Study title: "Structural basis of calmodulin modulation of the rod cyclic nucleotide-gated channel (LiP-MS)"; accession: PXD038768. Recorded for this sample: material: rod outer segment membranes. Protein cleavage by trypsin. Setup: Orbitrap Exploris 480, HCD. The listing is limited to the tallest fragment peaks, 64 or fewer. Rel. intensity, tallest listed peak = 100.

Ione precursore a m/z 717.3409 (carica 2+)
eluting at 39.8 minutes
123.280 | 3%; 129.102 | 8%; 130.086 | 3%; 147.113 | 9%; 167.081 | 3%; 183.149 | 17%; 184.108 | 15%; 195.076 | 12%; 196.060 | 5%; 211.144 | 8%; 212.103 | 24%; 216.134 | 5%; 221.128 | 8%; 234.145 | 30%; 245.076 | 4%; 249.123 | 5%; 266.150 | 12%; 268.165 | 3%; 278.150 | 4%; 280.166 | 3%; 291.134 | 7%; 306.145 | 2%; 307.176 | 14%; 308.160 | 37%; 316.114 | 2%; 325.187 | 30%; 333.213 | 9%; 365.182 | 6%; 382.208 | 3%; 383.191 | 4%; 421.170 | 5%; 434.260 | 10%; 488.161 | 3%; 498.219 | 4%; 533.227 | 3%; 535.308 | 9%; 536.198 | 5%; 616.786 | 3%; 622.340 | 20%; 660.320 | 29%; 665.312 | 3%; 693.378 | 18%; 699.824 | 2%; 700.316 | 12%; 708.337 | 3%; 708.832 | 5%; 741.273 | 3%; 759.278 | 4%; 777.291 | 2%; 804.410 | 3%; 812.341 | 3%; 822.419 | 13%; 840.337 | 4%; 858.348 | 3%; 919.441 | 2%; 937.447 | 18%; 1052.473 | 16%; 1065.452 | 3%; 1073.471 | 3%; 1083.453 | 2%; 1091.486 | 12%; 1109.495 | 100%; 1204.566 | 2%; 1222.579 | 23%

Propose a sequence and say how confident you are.
  NPLGDDEASTTVSK (confidence 99%)

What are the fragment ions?
y1+ at 147.11, y2+ at 234.15, y3+ at 333.21, y4+ at 434.26, y5+ at 535.31, y6+ at 622.34, y7+ at 693.38, y8+ at 822.42, y9+ at 937.45, y10+ at 1052.47, y11+ at 1109.50, y12+ at 1222.58, y13++ at 660.32, b2+ at 212.10, b3+ at 325.19, b4+ at 382.21, b8+ at 812.34, y1-H2O+ at 129.10, y1-NH3+ at 130.09, y2-H2O+ at 216.13, y8-H2O+ at 804.41, y9-H2O+ at 919.44, y11-H2O+ at 1091.49, y12-H2O+ at 1204.57, b2-NH3+ at 195.08, b3-H2O+ at 307.18, b3-NH3+ at 308.16, b4-NH3+ at 365.18, b11-H2O+ at 1083.45, a2+ at 184.11, parent-H2O++ at 708.34, parent-NH3++ at 708.83, int PL-CO at 183.15, int PL at 211.14, int DE at 245.08, int PLG at 268.17, int DEA at 316.11, int PLGD at 383.19, int PLGDD at 498.22